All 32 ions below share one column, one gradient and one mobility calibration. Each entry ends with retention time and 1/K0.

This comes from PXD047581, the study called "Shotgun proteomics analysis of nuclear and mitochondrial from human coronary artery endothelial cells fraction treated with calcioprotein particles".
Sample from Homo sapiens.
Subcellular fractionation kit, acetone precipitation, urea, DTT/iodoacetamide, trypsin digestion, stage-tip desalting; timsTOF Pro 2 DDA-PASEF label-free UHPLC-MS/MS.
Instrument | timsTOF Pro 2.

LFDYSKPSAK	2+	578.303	12.9	0.919
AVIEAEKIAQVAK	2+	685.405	20.5	1.027
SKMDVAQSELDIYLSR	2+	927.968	33.0	1.131
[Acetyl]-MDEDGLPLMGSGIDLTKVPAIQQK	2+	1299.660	50.3	1.363
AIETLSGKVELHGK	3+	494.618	14.7	0.795
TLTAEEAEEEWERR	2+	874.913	22.2	1.127
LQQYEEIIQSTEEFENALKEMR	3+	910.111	50.6	1.116
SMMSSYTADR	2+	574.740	13.1	0.880
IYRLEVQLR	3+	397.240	23.2	0.738
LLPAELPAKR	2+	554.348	16.9	0.933
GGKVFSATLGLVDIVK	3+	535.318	40.5	0.855
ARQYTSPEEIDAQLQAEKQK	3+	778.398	18.1	1.011
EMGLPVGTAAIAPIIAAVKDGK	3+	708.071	49.3	0.991
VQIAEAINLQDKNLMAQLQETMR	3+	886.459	46.5	1.103
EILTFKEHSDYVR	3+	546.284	18.6	0.848
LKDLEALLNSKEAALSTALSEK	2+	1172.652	40.5	1.308
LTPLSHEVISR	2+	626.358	16.4	0.969
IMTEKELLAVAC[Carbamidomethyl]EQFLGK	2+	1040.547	45.3	1.219
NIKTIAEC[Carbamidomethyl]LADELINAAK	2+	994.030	51.0	1.197
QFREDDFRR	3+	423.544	8.9	0.731
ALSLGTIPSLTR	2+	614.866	37.1	0.933
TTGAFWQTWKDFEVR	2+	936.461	41.8	1.188
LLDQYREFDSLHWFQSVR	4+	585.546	42.7	0.880
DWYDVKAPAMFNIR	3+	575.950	42.3	0.775
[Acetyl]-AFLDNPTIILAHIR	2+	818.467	51.7	1.105
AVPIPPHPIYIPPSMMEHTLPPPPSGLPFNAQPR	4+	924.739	46.8	1.107
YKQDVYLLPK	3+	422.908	19.7	0.732
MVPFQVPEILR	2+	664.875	45.7	0.959
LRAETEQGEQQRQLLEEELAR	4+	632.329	22.6	0.878
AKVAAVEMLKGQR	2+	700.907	12.6	1.031
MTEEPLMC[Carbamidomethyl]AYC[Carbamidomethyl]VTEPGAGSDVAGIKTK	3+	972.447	35.2	1.161
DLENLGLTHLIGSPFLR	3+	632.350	49.4	0.824